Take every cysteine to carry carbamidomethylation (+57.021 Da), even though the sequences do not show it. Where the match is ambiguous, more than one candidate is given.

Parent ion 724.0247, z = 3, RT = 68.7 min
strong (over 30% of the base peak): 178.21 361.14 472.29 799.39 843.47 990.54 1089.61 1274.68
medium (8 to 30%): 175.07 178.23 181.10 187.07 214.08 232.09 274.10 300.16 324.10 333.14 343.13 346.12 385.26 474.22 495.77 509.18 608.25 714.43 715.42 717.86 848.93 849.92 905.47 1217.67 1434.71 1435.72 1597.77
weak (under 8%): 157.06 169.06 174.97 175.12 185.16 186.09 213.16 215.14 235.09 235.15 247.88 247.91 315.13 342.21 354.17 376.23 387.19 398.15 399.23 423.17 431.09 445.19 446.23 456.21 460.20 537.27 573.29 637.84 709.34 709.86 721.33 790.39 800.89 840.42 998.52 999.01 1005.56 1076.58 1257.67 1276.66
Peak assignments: 175.12 is y1 +R, 385.26 is y3 +PL, 472.29 is y4 +S, 714.43 is y5 +K(gg), 843.47 is y6 +E, 990.54 is y7 +F, 495.77 is y7 2+, 1089.61 is y8 +V, 1217.67 is y9 +Q, 1274.68 is y10 +G, 637.84 is y10 2+, 1434.71 is y11 +C, 717.86 is y11 2+, 1597.77 is y12 +Y, 799.39 is y12 2+, 848.93 is y13 2+ +V, 905.47 is y14 2+ +I, 175.07 is b2 +SS, 232.09 is b3 +G, 361.14 is b4 +E, 474.22 is b5 +I, 573.29 is b6 +V, 709.34 is y11-NH3 2+, 790.39 is y12-H2O 2+, 840.42 is y13-NH3 2+, 157.06 is b2-H2O, 214.08 is b3-H2O, 343.13 is b4-H2O, 456.21 is b5-H2O, 333.14 is a4, 446.23 is a5, 169.06 is int GE-H2O, 185.16 is int IV-CO, 186.09 is int GQ, 187.07 is int GE, 213.16 is int IV, 274.10 is int SGE, 300.16 is int GEI, 324.10 is int YC, 346.12 is int CGQ, 387.19 is int SGEI, 399.23 is int GEIV, 423.17 is int VYC, 445.19 is int CGQV, 509.18 is int YCGQ, 1435.72 is y11 M+1
Proposed sequence: SSGEIVYCGQVFEK(gg)SPLR, near certain
Calculated monoisotopic mass: 2169.0525 Da | Cleavages seen: 15 of 17 | Source protein: Large ribosomal subunit protein eL20 (RPL18A, Q02543) | Location: 57-74 | Taxon: Homo sapiens | Residues whose order the peaks leave open: P16-L17

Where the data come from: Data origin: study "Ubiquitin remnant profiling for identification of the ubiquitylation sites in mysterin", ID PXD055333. The sample under study is from Homo sapiens. Experimental condition: strain: HEK293T; material: cells; genotype: mysterin wild type overexpression; extract: K-ε-GG ubiquitin remnant peptide enrichment. Cleavage enzyme: trypsin. Peptides were fragmented with HCD and the spectra were recorded on Orbitrap Fusion Lumos.